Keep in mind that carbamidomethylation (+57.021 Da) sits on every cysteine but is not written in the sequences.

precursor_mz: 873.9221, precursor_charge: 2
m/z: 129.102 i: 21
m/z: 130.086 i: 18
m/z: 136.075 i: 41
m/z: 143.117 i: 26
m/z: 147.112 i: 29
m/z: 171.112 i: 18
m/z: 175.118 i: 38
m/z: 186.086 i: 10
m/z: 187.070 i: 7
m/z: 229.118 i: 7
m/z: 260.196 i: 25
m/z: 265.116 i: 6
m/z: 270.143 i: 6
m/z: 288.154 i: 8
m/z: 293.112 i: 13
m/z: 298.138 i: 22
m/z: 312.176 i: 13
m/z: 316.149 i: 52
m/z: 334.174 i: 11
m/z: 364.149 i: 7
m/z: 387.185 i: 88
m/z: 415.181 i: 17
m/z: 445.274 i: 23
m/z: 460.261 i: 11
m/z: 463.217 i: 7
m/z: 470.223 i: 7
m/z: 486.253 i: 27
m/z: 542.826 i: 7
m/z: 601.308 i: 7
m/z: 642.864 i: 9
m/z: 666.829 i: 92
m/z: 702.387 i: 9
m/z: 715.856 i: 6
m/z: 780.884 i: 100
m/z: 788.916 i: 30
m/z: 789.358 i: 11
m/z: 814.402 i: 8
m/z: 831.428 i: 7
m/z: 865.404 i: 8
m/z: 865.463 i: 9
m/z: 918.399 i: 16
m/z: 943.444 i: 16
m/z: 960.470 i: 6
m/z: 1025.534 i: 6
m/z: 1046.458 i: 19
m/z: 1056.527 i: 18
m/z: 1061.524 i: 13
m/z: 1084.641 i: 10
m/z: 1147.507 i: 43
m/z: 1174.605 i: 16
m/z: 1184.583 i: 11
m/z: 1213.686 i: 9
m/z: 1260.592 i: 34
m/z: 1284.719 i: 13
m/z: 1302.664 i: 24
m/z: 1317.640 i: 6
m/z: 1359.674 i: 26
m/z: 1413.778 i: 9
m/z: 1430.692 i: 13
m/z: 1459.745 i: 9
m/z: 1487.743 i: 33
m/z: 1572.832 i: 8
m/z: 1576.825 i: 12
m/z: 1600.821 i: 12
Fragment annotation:
* 175.12 = y1 +R
* 460.26 = y3 +RE
* 702.39 = y5 +LE
* 831.43 = y6 +E
* 960.47 = y7 +E
* 601.31 = y9^2 +QL
* 666.83 = y10^2 +M
* 780.88 = y12^2 +LD
* 187.07 = b2 +AD
* 415.18 = b4 +LD
* 814.40 = y6-NH3
* 943.44 = y7-NH3
* 1056.53 = y8-NH3
* 1184.58 = y9-NH3
* 387.19 = a4
* 865.40 = prec-NH3^2
Peptide call: ADLDMQLEELERER [99%]
Molecular formula: C71H119N21O28S; Precursor mass error: +2.4 ppm; Intensity explained: 36%; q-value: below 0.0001; Species: Sparus aurata; Measured neutral mass: 1745.830 Da; Order not fixed by the main ion series: A1-D2, L3-D4, Q6-L7, L10-E11, R12-E13
Further peaks fit a co-eluting peptide: AVYEAELRELQGQIK [z=2] - y1 147.11, b2 171.11, y2 260.20, b3 334.17, y4 445.27, b4 463.22, b9 1061.52, y9 1084.64, b10 1174.61, y10 1213.69, y11 1284.72, b11 1302.66, b13 1487.74, y13 1576.83, b14 1600.82

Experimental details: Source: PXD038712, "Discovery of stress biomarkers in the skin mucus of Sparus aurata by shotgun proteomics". organism=Sparus aurata. Conditions of this sample: material: skin mucus; treatment: hypoxia. Peptides were generated by digestion with trypsin. Instrument for these spectra: Q Exactive.